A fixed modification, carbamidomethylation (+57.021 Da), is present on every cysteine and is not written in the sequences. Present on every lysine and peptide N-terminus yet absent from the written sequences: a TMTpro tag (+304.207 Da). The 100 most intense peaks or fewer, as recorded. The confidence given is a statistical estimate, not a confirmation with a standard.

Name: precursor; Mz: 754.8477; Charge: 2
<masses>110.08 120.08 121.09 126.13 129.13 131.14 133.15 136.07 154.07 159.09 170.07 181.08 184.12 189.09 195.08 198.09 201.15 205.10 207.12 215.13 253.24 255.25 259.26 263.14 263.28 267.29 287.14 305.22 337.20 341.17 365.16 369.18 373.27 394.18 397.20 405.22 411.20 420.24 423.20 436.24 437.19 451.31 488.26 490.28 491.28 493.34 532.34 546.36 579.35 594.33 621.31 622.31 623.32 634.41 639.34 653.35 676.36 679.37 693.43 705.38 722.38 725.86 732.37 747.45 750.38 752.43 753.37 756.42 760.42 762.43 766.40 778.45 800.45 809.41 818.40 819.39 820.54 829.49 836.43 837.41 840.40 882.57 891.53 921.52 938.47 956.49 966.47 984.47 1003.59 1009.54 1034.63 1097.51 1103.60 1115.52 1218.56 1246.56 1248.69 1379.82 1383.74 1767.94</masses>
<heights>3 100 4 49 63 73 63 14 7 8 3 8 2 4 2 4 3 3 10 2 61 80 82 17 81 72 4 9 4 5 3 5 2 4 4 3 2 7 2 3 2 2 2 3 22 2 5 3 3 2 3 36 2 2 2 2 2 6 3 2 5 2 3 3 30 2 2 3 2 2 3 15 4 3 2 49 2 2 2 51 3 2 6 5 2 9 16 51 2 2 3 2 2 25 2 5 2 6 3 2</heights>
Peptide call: DAMQSFMMPF
Assignment confidence: secure
Calculated monoisotopic mass: 1507.6834 Da
Error: -1.7 ppm
Explained intensity: 52%
Backbone bonds with an ion: 8 of 9
Organism: Cricetulus griseus
Precursor neutral mass: 1507.681 Da
Termini: one end was not made by the enzyme
Order taken from the database: P9-F10
What each peak is: 120.08 Imm-F, 121.09 Imm-F M+1, 126.13 tag reporter, 129.13 tag reporter, 131.14 tag reporter, 133.15 tag reporter, 263.14 y2+, 394.18 y3+, 420.24 b1+, 491.28 b2+, 594.33 a3+, 622.31 b3+, 623.32 b3+ M+1, 722.38 a4+, 732.37 b4-H2O+, 750.38 b4+, 809.41 a5+, 819.39 b5-H2O+, 837.41 b5+, 966.47 b6-H2O+, 984.47 b6+, 1097.51 b7-H2O+, 1115.52 b7+, 1218.56 a8+, 1246.56 b8+

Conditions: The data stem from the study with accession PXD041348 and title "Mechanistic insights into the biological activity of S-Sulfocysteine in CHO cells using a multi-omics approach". Material from Cricetulus griseus was analysed. The sample: run type: fraction series; strain: CHO-K1 GS; material: cells; extract: tryptic peptides, high pH reversed-phase fraction; fraction: fraction 3. Proteins were cut into peptides with trypsin. Tandem mass spectra were obtained on timsTOF Pro.